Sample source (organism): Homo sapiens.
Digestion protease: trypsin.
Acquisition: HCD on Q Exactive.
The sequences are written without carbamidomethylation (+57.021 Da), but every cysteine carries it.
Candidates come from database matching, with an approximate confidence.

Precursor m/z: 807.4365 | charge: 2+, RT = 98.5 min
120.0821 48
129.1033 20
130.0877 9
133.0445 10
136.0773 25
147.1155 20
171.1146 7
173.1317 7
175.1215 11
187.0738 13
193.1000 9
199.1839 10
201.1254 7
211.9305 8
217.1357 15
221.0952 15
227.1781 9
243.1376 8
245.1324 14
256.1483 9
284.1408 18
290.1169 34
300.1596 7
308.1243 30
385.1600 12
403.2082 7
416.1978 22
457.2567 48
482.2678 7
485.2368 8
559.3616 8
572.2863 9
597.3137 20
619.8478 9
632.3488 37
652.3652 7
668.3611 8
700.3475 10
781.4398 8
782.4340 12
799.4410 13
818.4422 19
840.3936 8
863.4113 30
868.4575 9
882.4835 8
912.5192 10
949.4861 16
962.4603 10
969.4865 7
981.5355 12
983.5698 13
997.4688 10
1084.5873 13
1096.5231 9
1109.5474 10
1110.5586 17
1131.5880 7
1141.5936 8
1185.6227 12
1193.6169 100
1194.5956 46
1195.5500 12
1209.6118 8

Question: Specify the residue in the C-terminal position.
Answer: K, that is, lysine.

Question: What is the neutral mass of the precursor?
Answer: 1612.858 Da, obtained as 2 × (m/z − 1.00728).

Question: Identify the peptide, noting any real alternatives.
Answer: EGLETTALFVAATYK
Est. probability: 0.99

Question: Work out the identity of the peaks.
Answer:
  147.1155 y1
  482.2678 y4
  652.3652 y6
  799.4410 y7
  912.5192 y8
  983.5698 y9
  1084.5873 y10
  187.0738 b2
  300.1596 b3
  129.1033 y1-H2O
  130.0877 y1-NH3
  781.4398 y7-H2O
  782.4340 y7-NH3
  1185.6227 b12-H2O
  120.0821 Imm-F
  136.0773 Imm-Y

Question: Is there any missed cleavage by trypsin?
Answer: Missed cleavages: none.

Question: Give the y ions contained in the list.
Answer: y1, y4, y6, y7, y8, y9 and y10.

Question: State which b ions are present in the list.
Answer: b2 and b3.

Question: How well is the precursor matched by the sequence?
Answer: The error is +14.6 ppm relative to the theoretical m/z of 807.4247.